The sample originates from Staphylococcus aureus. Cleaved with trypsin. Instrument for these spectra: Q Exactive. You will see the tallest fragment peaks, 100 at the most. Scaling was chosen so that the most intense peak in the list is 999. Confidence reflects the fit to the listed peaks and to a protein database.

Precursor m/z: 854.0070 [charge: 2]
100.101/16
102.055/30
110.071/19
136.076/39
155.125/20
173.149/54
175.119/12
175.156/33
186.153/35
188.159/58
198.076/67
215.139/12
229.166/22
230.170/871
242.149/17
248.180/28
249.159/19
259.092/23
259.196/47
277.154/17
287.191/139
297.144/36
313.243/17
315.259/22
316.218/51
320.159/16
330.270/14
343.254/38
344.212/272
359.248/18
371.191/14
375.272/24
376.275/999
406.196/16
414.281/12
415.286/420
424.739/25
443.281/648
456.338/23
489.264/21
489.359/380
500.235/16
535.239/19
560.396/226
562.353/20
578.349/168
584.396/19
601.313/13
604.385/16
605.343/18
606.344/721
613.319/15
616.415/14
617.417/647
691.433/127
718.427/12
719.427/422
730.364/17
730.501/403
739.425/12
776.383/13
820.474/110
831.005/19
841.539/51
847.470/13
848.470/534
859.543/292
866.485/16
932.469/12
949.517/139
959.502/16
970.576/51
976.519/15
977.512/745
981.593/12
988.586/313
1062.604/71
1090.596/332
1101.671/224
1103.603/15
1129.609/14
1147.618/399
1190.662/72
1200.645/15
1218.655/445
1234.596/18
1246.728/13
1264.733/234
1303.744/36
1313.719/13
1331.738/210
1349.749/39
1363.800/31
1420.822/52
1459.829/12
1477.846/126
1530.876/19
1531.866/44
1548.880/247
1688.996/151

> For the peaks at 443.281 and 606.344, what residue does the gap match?
The gap is 163.063, which matches tyrosine (Y), residue mass 163.063.

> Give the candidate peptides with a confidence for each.
[TMT6plex]-GGVYLEELGAIK[TMT6plex] (very high, 99%)

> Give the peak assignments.
376.28 → y1
489.36 → y2
560.40 → y3
617.42 → y4
730.50 → y5
859.54 → y6
988.59 → y7
1101.67 → y8
1264.73 → y9
1363.80 → y10
1420.82 → y11
287.19 → b1
344.21 → b2
443.28 → b3
606.34 → b4
719.43 → b5
848.47 → b6
977.51 → b7
1090.60 → b8
1147.62 → b9
1218.66 → b10
1331.74 → b11
359.25 → y1-NH3
841.54 → y6-H2O
970.58 → y7-H2O
1246.73 → y9-H2O
959.50 → b7-H2O
1129.61 → b9-H2O
1200.65 → b10-H2O
1313.72 → b11-H2O
259.20 → a1
316.22 → a2
415.29 → a3
578.35 → a4
691.43 → a5
820.47 → a6
949.52 → a7
1062.60 → a8
1190.66 → a10
1303.74 → a11
242.15 → int. LGA
249.16 → int. YL-CO
259.09 → int. EE
277.15 → int. YL
320.16 → int. GVY
371.19 → int. ELGA
406.20 → int. YLE
535.24 → int. YLEE
102.06 → E immonium
136.08 → Y immonium
230.17 → cleaved tag

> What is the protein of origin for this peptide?
Probable cadmium-transporting ATPase (cadA, P37386), residues 476 to 487; the same sequence is also encoded elsewhere (other genes: 8).

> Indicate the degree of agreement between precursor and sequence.
Taking 854.0083 as the calculated m/z, the error equals -1.5 ppm.